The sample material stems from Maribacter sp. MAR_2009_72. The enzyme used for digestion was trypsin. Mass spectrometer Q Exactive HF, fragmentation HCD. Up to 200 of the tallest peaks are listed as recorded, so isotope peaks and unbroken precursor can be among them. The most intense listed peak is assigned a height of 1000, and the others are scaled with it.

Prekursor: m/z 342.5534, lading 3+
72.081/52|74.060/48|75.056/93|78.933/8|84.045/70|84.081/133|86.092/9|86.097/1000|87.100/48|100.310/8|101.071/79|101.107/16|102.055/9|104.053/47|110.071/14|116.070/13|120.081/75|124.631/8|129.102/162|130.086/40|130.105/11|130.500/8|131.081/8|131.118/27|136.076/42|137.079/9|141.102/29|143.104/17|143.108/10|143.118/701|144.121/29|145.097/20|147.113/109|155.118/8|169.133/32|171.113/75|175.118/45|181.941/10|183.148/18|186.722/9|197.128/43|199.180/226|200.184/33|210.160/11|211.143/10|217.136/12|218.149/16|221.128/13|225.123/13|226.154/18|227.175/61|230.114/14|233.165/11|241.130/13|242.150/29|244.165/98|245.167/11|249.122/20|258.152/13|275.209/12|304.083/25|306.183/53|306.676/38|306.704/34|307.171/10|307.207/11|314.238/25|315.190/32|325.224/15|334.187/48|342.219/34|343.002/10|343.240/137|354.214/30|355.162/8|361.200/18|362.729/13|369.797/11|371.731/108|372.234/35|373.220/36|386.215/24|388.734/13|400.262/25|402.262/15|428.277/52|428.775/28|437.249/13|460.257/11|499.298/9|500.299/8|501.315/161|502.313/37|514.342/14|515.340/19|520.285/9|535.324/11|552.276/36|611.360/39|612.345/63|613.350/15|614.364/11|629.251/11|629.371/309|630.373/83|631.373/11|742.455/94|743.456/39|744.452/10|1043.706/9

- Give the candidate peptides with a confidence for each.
  GIILQTRPK
Chance of being right: 99%
Could also be: -

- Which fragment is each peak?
  147.11	y1 +K
74.06	y1²⁺
244.17	y2 +P
400.26	y3 +R
501.32	y4 +T
629.37	y5 +Q
315.19	y5²⁺
742.46	y6 +L
371.73	y6²⁺
428.28	y7²⁺ +I
171.11	b2 +GI
129.10	y1-H2O
130.09	y1-NH3
226.15	y2-H2O
611.36	y5-H2O
612.35	y5-NH3
306.18	y5-H2O²⁺
306.68	y5-NH3²⁺
362.73	y6-H2O²⁺
143.12	a2
199.18	II-CO internal
227.18	II internal
230.11	QT internal
242.15	LQ internal
386.22	QTR internal
499.30	LQTR internal
84.05	Q-NH3 immonium
84.08	K-NH3 immonium
86.10	L/I immonium
101.07	Q immonium
101.11	K immonium
87.10	L/I immonium 13C
130.11	y1-H2O 13C
144.12	a2 13C
200.18	II-CO internal 13C
245.17	y2 13C
372.23	y6²⁺ 13C
428.78	y7²⁺ 13C
613.35	y5-NH3 13C
630.37	y5 13C
631.37	y5 13C2
743.46	y6 13C

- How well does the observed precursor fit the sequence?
  The mass error is -0.9 ppm, as the calculated m/z is 342.5537.

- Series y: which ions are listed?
  y1, y2, y3, y4, y5, y6 and y7.